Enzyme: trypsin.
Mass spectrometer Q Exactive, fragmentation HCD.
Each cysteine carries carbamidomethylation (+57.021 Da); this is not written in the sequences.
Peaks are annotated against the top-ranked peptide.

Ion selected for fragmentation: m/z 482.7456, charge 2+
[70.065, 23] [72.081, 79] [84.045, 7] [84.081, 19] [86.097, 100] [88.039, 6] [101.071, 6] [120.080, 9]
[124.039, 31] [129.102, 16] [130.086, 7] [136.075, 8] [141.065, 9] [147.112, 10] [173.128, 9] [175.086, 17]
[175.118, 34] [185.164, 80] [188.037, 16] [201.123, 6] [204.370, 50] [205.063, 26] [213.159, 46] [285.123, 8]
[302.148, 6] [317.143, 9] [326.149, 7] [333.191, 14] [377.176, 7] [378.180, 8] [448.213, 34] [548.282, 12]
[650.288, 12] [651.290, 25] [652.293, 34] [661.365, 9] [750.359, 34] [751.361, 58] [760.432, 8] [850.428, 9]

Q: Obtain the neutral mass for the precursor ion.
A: The calculation (m/z − 1.00728) × 2 returns 963.477 Da.

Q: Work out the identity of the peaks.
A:
V immonium 72.081
Q-NH3 immonium 84.045
K-NH3 immonium 84.081
L/I immonium 86.097
Q immonium 101.071
y1-H2O 129.102
y1-NH3 130.086
b2-CH4SO 141.065
y1 147.112
b2 205.063
y2 333.191
y4 548.282
y5 661.365
y6 760.432

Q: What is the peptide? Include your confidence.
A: GM(ox)VLSQWK, probability 0.90

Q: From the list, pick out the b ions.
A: b2.

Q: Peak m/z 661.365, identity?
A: m/z 661.365 is y5: the last 5 residues (LSQWK), charge 1+.